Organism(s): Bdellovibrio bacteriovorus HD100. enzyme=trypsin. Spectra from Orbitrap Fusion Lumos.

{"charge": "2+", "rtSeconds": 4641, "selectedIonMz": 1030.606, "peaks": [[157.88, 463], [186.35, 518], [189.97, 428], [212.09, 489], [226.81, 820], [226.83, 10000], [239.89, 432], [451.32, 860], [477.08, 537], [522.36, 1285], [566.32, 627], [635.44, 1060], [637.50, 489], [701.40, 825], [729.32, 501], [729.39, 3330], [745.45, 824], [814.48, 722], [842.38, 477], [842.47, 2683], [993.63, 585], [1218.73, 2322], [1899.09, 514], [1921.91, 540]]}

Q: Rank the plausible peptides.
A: [TMTpro]-NFYIPQSATVIAK[TMTpro], 99%

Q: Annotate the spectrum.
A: y1 = 451.32; y2 = 522.36; y3 = 635.44; y7 = 993.63; y9 = 1218.73; b2 = 566.32; b3 = 729.39; b4 = 842.47; a3 = 701.40; a4 = 814.48

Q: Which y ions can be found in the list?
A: y1, y2, y3, y7 and y9.